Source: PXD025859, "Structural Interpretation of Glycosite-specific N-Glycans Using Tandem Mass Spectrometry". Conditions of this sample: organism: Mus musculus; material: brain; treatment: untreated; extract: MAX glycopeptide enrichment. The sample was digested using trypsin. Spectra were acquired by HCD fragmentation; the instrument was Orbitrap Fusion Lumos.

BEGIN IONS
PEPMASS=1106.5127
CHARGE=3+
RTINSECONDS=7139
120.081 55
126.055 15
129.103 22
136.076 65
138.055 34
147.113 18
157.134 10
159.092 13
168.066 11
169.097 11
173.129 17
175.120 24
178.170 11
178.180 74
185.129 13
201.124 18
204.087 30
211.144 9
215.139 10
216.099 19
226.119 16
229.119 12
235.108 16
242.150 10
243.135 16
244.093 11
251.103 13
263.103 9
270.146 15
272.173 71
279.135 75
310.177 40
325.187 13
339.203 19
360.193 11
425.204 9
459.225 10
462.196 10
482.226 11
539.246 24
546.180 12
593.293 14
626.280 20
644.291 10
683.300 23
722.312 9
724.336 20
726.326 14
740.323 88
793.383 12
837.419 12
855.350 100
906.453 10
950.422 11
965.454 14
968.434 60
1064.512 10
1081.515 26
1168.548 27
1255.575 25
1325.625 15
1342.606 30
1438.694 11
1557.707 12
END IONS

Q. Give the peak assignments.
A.
147.113 y1
310.177 y2
425.204 y3
482.226 y4
539.246 y5
626.280 y6
683.300 y7
740.323 y8
855.350 y9
968.434 y10
1081.515 y11
1168.548 y12
1255.575 y13
1342.606 y14
1557.707 y16
185.129 b2
593.293 b6
724.336 b7
837.419 b8
129.103 y1-H2O
722.312 y8-H2O
950.422 y10-H2O
1064.512 b11-H2O
157.134 a2
173.129 internal LS-CO
201.124 internal LS
216.099 internal SQ
229.119 internal LD
235.108 internal AY
251.103 internal YS
263.103 internal DF
120.081 imm. F
136.076 imm. Y

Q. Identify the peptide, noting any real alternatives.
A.
- LAYSSAMLSSAESSLDFSQSSSLLN[Deamidated]GGSGGDYK, 99%

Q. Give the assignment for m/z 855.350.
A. m/z 855.350 is y9: the last 9 residues (NGGSGGDYK), charge 1+.

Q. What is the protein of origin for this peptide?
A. Neurofilament medium polypeptide (Nefm, P08553, Mus musculus), residues 61 to 93.

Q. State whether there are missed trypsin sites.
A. No missed sites.

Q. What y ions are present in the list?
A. y1, y2, y3, y4, y5, y6, y7, y8, y9, y10, y11, y12, y13, y14 and y16.